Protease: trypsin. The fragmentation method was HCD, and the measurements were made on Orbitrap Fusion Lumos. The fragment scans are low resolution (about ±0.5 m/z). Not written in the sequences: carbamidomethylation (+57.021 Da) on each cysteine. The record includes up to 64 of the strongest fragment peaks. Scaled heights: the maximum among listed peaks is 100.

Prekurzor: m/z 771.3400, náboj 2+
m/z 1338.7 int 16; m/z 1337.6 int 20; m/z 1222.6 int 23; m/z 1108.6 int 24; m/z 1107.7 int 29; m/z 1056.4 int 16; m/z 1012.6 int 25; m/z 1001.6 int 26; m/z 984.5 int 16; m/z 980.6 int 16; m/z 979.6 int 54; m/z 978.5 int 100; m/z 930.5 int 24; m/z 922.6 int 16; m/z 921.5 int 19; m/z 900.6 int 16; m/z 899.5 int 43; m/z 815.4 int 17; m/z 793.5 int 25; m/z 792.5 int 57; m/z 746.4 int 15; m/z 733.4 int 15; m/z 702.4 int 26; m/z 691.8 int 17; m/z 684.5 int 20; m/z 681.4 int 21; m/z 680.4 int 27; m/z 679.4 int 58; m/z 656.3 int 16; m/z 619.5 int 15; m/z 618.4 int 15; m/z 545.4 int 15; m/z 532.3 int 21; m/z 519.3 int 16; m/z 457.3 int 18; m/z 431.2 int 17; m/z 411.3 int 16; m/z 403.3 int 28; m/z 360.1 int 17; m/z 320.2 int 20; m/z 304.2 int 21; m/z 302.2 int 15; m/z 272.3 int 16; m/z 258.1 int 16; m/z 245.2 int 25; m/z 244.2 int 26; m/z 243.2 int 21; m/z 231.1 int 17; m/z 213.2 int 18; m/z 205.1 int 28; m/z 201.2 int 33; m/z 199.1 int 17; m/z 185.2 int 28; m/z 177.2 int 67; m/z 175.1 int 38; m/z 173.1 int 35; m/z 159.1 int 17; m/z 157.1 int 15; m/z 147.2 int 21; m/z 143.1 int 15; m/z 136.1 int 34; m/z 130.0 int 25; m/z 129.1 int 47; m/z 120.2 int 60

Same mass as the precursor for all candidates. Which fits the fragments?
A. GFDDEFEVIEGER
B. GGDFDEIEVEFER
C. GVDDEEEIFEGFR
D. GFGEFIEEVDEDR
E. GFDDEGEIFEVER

(E)
Matching the b and y ions to the spectrum gives 9 for A, 5 for B, 3 for C, 3 for D and 13 for E.

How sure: 99%
Ion assignments: 120.2 (immonium F), 157.1 (y1-H2O), 175.1 (y1), 177.2 (a2), 205.1 (b2), 302.2 (b3-H2O), 304.2 (y2), 320.2 (b3), 403.3 (y3), 532.3 (y4), 679.4 (y5), 680.4 (y5 isotope), 792.5 (y6), 793.5 (y6 isotope), 921.5 (y7), 978.5 (y8), 979.6 (y8 isotope), 1107.7 (y9), 1108.6 (y9 isotope), 1222.6 (y10), 1337.6 (y11), 1338.7 (y11 isotope)